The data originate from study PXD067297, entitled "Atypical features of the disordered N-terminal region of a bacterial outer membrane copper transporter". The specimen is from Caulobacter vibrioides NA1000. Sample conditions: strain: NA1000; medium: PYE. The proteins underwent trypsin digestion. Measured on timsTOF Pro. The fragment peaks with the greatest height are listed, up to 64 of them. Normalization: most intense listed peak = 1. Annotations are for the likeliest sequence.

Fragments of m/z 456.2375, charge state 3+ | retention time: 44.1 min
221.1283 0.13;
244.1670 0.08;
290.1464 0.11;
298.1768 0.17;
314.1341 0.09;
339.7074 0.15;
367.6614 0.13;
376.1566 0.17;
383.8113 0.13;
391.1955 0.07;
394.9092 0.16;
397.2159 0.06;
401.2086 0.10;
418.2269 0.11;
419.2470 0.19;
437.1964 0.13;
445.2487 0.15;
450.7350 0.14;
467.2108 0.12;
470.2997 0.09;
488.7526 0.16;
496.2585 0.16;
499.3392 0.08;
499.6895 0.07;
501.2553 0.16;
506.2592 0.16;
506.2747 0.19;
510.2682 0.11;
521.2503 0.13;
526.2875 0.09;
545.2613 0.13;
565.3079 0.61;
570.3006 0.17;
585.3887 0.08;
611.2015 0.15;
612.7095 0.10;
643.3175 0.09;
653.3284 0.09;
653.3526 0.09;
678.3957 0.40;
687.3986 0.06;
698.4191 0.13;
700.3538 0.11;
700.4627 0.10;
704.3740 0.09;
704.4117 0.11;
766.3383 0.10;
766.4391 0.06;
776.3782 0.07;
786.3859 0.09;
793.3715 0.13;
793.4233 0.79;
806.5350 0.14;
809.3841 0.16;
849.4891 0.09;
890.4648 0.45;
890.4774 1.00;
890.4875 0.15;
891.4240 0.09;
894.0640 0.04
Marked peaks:
* 290.1464 = y2
* 565.3079 = y4
* 678.3957 = y5
* 793.4233 = y6
* 397.2159 = y6++
* 890.4774 = y7
* 314.1341 = internal TPD
Peptide call: DLFTPDLFKDR
Match confidence: 0.99
PTMs: none
Calculated mass: 1365.6929 Da
Precursor mass error: -1.6 ppm
Matched intensity: 32%
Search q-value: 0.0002
Protein's organism: Caulobacter vibrioides
Observed mass: 1365.691 Da
Order not fixed by the main ion series: D1-T4, F8-K9, D10-R11